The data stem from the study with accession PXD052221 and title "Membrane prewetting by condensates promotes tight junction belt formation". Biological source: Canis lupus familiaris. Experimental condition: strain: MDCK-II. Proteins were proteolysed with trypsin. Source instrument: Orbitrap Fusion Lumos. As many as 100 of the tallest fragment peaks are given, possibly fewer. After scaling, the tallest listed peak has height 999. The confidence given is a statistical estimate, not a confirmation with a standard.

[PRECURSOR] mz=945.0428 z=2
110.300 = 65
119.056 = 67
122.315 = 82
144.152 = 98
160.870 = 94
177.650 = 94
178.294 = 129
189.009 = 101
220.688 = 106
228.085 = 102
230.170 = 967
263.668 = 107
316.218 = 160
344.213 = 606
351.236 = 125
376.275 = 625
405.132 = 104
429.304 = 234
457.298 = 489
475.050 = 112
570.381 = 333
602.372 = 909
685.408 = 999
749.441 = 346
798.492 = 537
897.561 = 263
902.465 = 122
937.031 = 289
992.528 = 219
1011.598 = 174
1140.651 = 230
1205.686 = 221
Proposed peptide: [TMT6plex]-NILDLVNEFPEK[TMT6plex] (confidence 99%)
Elemental formula: C81[13C]8H143N17[15N]2O25 | Calculated mass: 1888.0712 Da | Precursor error: -0.1 ppm | Matched intensity: 78% | Backbone bonds with an ion: 10 of 11 | Measured neutral mass: 1888.071 Da
Identified fragments: [(230.170, "tag ion"), (316.218, "a1"), (344.213, "b1"), (376.275, "y1"), (429.304, "a2"), (457.298, "b2"), (570.381, "b3"), (602.372, "y3"), (685.408, "b4"), (749.441, "y4"), (798.492, "b5"), (897.561, "b6"), (992.528, "y6"), (1011.598, "b7"), (1140.651, "b8")]